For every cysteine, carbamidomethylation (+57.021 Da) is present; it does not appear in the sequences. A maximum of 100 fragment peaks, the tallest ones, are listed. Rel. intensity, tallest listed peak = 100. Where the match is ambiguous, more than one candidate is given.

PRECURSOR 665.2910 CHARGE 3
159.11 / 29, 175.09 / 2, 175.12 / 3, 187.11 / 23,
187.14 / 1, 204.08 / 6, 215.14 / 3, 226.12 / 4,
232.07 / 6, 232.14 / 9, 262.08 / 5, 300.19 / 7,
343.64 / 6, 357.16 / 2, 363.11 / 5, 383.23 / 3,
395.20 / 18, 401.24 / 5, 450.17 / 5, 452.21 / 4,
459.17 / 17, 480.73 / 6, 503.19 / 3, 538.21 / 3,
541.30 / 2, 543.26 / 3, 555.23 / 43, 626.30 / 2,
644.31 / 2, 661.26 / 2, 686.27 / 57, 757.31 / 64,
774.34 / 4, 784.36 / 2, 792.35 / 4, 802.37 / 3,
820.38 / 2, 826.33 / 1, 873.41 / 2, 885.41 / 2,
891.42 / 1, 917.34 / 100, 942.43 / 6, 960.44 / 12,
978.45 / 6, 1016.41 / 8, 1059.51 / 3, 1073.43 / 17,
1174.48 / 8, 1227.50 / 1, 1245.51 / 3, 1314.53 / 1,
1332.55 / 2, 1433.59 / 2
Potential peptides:
1. SVLTCTSATGVCAMCYGR, 99%
Elemental formula: C79H132N24O28S4
Precursor error: -0.7 ppm
Share of listed intensity explained: 90%
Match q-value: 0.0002
Protein: DNA-directed RNA polymerase subunit beta' (rpoC, A0QS66)
Species: Mycolicibacterium smegmatis
Marked peaks: 159.11: a2 | 175.12: y1 | 187.11: b2 | 187.14: int(LT-28) | 204.08: int(CA-28) | 215.14: int(LT) | 232.07: int(CA) | 232.14: y2 | 262.08: int(TC) | 300.19: b3 | 343.64: y5(2+) | 363.11: int(CAM) | 383.23: b4-18 | 395.20: y3 | 401.24: b4 | 459.17: y7(2+) | 538.21: y4-17 | 543.26: b5-18 | 555.23: y4 | 644.31: b6-18 | 686.27: y5 | 757.31: y6 | 802.37: b8-18 | 820.38: b8 | 917.34: y7 | 960.44: b10-18 | 978.45: b10 | 1016.41: y8 | 1059.51: b11-18 | 1073.43: y9 | 1174.48: y10 | 1227.50: y11-18 | 1245.51: y11 | 1314.53: y12-18 | 1332.55: y12 | 1433.59: y13

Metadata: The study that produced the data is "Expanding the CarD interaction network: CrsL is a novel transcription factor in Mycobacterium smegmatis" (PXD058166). Organism(s): Mycolicibacterium smegmatis. Conditions of this sample: material: cells; genotype: CarD-FLAG; treatment: anhydrotetracycline induction; dose: 1 ng/mL anhydrotetracycline; time: exponential phase (6 h); medium: Middlebrook 7H9 with 0.2% glycerol and 0.05% Tween 80; extract: anti-FLAG immunoprecipitation eluate. Proteolytic enzyme: trypsin. Measured on Orbitrap Fusion Lumos (HCD).